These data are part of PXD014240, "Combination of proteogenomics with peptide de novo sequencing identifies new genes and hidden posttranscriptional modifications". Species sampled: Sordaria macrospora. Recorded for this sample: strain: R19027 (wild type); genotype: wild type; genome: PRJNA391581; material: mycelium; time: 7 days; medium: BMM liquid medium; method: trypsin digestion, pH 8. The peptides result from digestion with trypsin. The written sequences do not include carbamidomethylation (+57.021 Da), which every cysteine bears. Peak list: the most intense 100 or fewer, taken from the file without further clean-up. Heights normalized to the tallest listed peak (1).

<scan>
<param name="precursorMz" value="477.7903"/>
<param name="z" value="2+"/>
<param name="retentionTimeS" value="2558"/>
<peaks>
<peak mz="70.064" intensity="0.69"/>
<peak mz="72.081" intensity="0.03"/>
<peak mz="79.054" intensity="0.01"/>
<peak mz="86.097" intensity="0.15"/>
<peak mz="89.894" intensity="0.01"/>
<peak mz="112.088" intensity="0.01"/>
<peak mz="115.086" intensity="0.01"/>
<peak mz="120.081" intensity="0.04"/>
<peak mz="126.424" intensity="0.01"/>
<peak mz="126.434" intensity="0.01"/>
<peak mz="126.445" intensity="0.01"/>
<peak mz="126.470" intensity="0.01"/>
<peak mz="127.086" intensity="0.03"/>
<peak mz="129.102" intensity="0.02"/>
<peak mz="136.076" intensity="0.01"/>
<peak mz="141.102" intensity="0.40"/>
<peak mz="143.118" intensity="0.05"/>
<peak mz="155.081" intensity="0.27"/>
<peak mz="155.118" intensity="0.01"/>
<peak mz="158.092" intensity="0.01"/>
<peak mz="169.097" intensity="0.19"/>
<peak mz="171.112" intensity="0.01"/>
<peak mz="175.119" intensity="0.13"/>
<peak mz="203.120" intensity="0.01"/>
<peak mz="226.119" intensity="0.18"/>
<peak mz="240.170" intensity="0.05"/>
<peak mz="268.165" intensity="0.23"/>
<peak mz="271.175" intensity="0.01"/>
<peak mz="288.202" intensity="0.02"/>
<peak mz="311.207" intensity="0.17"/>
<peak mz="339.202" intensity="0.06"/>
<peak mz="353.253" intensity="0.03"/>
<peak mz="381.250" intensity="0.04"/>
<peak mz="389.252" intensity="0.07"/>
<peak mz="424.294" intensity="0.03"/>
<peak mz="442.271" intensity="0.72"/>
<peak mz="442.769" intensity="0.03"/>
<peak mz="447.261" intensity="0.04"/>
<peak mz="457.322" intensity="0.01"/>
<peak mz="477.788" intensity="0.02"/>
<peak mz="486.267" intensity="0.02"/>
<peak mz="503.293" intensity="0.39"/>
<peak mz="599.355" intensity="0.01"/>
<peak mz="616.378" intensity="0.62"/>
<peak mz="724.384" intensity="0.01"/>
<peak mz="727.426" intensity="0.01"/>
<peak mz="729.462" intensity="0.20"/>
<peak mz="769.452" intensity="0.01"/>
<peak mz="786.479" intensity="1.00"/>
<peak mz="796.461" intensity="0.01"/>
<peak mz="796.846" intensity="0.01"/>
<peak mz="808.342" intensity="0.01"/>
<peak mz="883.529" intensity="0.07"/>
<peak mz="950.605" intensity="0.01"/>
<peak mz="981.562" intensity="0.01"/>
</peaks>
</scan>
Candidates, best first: {"APGLLNTLR": "near certain, 99%"}
PTMs: none | Chemical formula: C42H75N13O12 | Monoisotopic mass: 953.5658 Da | Intensity explained: 93% | Bond coverage: 8 of 8 | From protein: Glycosyltransferase family 28 N-terminal domain-containing protein (SMACR_05173, A0A8S8ZVY4) | Location: 361-369 | Organism: Sordaria macrospora | Order not shown by the fragments: none
Explained peaks:
y1: 175.119
y2: 288.202
y3: 389.252
y4: 503.293
y5: 616.378
y6: 729.462
y7: 786.479
y8: 883.529
y8++: 442.271
b2: 169.097
b3: 226.119
b4: 339.202
y1-NH3: 158.092
y2-NH3: 271.175
y4-NH3: 486.267
y5-NH3: 599.355
y7-NH3: 769.452
a2: 141.102
a4: 311.207
precursor++: 477.788
internal PG-CO: 127.086
internal GL-CO: 143.118
internal PG: 155.081
internal GL: 171.112
internal PGL: 268.165
internal PGLL: 381.250
immonium P: 70.064
immonium L/I: 86.097
immonium R-NH3: 112.088
y8++ 13C: 442.769